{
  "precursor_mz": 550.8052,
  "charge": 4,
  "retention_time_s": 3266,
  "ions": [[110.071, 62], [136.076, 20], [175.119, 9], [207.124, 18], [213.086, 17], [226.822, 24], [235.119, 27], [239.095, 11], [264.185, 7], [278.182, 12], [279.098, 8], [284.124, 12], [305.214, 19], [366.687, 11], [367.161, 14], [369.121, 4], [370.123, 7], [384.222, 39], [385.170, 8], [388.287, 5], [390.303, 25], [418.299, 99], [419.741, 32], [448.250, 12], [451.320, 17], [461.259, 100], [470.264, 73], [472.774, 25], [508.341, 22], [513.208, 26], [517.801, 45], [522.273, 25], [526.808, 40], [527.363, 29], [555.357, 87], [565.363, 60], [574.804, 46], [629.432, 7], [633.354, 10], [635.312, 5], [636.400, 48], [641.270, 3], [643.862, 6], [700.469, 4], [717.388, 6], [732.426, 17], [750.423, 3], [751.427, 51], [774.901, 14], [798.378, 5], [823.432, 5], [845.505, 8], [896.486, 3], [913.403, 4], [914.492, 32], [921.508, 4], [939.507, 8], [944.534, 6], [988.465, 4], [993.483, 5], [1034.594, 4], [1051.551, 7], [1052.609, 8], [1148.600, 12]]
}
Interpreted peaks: 451.320: y1, 508.341: y2, 565.363: y3, 636.400: y4, 751.427: y5, 914.492: y6, 1051.551: y7, 1148.600: y8, 574.804: y8^2, 717.388: y11^2, 774.901: y12^2, 823.432: y13^2, 418.299: b1, 555.357: b2, 278.182: b2^2, 384.222: b4^2, 419.741: b5^2, 470.264: b6^2, 1052.609: b7, 526.808: b7^2, 643.862: b9^2, 522.273: b11^3, 896.486: y6-H2O, 921.508: b6-H2O, 461.259: b6-H2O^2, 1034.594: b7-H2O, 517.801: b7-H2O^2, 390.303: a1, 527.363: a2, 207.124: int HP-CO, 213.086: int PD, 235.119: int HP, 279.098: int YD, 284.124: int PDA, 385.170: int PDAT, 513.208: int PHYD, 641.270: int PHYDAG, 110.071: imm(H), 136.076: imm(Y), 305.214: intact tag
Suggested sequence: [TMTpro]-LHPDATLPHYDAGGK[TMTpro]
Est. probability: 0.99
Formula: C87[13C]14H156N22[15N]4O28
Theoretical neutral mass: 2199.1933 Da
Explained intensity: 85%
Bond coverage: 14 of 14
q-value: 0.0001
Measured neutral mass: 2199.192 Da
Stretches of unproven order: none

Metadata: Proteins were proteolysed with trypsin. The mass spectrometer was Orbitrap Fusion Lumos.